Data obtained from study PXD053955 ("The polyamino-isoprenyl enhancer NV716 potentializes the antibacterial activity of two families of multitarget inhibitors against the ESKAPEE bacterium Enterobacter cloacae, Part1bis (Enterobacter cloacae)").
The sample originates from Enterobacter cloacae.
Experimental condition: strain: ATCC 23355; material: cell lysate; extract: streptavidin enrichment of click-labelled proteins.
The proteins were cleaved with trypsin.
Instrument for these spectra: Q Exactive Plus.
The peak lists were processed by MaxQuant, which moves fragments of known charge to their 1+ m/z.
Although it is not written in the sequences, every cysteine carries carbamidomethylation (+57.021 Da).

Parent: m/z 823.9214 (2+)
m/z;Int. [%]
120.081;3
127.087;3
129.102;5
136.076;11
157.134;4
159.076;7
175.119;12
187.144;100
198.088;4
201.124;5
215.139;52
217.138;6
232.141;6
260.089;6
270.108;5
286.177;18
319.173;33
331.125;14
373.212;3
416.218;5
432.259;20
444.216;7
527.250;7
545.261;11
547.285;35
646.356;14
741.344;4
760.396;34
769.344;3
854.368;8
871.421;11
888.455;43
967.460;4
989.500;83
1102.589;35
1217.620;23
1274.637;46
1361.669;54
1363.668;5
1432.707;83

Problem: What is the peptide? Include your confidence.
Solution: {"TIASGDLTQNVDISGR": "99%"}

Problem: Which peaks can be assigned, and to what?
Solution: int(AS) at 159.076; y_1 at 175.119; a_2 at 187.144; int(IS) at 201.124; b_2 at 215.139; y_2 at 232.141; int(SGD) at 260.089; b_3 at 286.177; y_3 at 319.173; int(ASGD) at 331.125; b_4 at 373.212; y_4 at 432.259; b_6-H2O at 527.250; b_6 at 545.261; y_5 at 547.285; y_6 at 646.356; y_7 at 760.396; y_8-NH3 at 871.421; y_8 at 888.455; y_9 at 989.500; y_10 at 1102.589; y_11 at 1217.620; y_12 at 1274.637; y_13 at 1361.669; y_14 at 1432.707